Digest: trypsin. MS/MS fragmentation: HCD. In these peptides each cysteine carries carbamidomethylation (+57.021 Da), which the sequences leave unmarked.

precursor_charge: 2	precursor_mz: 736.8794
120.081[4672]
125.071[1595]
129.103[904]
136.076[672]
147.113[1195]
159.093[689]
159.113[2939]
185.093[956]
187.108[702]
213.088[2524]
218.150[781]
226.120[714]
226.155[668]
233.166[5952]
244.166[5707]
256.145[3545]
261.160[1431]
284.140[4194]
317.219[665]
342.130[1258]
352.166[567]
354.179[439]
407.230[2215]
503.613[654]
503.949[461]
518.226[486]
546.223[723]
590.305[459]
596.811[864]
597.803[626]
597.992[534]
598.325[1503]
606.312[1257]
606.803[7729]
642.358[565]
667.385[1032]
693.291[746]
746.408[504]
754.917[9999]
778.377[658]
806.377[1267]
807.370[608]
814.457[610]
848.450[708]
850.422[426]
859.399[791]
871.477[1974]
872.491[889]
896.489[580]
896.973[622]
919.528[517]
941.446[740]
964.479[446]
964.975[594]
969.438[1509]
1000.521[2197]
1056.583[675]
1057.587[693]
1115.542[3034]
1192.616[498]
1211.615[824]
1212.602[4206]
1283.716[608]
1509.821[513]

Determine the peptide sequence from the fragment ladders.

The precursor at m/z 736.8794 with charge 2+ has a neutral mass of 1471.744 Da.

Starting from water plus a proton (19.018), the y series reads from the C-terminus:
y1 147.113: +128.095 = K
y2 244.166: +97.053 = P
y3 407.230: +163.064 = Y
y5 667.385: +260.155 = a gap (could be F + L/I, in either order)
y6 814.457: +147.072 = F
y7 871.477: +57.020 = G
y8 1000.521: +129.044 = tentatively E
y9 1115.542: +115.021 = D
y10 1212.602: +97.060 = P
From the final y ion to the whole peptide (MH+): 260.15 = a gap (could be F + L/I, in either order)

b ladder from the N-terminus, baseline proton = 1.007:
b2 261.160: +260.153 = a gap (could be F + L/I, in either order)
b ion 806.377: +545.217 = an unresolved gap

So far the sequence reads <260.153>PD<129.044>GF<260.155>YPK, with masses in place of the unread parts.

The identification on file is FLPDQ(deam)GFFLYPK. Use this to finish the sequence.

260.153 Da is FL, whose residues add up to 260.152.
129.044 Da is Q(deam), whose residues add up to 129.043.
260.155 Da is FL, whose residues add up to 260.152.
Its calculated mass is 1471.739 Da, and the precursor gives 1471.744.

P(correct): 99%
Assigned peaks: 120.081 immonium F; 129.103 y1-H2O; 136.076 immonium Y; 147.113 y1; 185.093 int(PD-CO); 213.088 int(PD); 226.155 y2-H2O; 233.166 a2; 244.166 y2; 261.160 b2; 342.130 int(PDQ(deam)); 352.166 int(GFF); 407.230 y3; 546.223 int(PDQ(deam)GF); 597.803 y10-H2O^2+; 606.803 y10^2+; 667.385 y5; 693.291 int(PDQ(deam)GFF); 778.377 a7; 806.377 b7; 814.457 y6; 871.477 y7; 1000.521 y8; 1115.542 y9; 1212.602 y10